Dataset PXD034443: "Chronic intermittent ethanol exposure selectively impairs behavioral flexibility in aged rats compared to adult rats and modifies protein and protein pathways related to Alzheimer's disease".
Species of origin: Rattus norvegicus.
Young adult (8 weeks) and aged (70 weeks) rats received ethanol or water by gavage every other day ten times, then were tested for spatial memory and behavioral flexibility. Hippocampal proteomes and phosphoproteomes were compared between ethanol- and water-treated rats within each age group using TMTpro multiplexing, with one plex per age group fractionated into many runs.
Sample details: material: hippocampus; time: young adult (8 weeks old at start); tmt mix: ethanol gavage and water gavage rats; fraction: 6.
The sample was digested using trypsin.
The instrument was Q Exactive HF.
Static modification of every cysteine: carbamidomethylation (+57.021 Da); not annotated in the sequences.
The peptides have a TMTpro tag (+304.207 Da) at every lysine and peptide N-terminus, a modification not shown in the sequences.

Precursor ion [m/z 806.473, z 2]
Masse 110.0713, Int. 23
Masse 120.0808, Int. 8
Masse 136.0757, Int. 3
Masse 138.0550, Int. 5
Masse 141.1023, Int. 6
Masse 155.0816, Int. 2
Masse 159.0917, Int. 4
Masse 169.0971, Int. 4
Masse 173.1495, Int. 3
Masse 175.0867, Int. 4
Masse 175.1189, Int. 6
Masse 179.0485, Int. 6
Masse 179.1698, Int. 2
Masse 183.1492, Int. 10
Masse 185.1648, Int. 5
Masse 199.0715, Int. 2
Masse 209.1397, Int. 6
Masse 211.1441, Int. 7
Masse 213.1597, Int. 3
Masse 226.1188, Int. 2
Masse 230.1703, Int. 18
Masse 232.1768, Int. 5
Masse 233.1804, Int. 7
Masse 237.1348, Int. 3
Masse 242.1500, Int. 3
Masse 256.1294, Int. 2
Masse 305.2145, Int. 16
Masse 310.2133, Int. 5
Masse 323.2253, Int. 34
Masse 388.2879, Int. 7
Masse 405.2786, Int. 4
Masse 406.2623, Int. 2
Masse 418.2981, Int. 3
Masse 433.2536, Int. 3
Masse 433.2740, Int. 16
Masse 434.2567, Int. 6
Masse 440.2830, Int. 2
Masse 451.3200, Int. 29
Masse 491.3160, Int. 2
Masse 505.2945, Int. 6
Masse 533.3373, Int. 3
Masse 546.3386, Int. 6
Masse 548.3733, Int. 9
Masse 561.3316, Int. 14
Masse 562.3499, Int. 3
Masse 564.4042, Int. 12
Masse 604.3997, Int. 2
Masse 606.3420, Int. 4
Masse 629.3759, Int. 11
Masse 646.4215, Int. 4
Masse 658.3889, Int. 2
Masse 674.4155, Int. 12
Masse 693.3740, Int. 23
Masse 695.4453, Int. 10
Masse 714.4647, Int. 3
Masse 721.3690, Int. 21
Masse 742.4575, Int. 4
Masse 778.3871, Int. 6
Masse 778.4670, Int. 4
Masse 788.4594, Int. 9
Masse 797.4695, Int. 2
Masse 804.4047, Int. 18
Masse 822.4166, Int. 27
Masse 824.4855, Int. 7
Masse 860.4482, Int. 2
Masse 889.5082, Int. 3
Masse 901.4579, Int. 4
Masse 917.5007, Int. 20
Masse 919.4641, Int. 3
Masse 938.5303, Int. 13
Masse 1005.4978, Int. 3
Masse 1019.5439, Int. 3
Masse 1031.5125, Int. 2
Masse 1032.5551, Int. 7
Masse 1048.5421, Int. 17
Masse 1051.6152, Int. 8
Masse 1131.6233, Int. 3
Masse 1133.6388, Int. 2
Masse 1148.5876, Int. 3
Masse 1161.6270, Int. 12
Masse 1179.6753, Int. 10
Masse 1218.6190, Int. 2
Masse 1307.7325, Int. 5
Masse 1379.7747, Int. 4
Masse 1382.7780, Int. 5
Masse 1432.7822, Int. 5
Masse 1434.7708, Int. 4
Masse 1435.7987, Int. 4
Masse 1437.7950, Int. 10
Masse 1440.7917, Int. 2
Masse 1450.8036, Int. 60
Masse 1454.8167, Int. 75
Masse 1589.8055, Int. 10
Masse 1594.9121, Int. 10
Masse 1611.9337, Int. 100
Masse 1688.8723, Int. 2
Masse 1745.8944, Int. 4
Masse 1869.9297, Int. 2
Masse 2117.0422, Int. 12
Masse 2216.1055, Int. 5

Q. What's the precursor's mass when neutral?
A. 1610.931 Da, obtained as 2 × (m/z − 1.00728).

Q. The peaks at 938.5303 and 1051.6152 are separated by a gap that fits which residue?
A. The residue mass of leucine or isoleucine (L/I) is 113.0841, which matches the gap of 113.0849.

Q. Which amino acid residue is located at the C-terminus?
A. Lysine, i.e. K.

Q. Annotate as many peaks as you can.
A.
451.3200 y1
564.4042 y2
695.4453 y3
824.4855 y4
938.5303 y5
1051.6152 y6
1179.6753 y7
433.2740 b1
561.3316 b2
674.4155 b3
788.4594 b4
917.5007 b5
1048.5421 b6
1161.6270 b7
1031.5125 b6-NH3
405.2786 a1
533.3373 a2
646.4215 a3
889.5082 a5
1133.6388 a7
797.4695 parent-H2O^2
1611.9337 parent
305.2145 tag ion

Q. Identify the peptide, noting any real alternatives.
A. QQLNEMLK - confident

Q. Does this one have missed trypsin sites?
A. It has none.

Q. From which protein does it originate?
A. Dystrophin (Dmd, P11530), residues 2565 to 2572.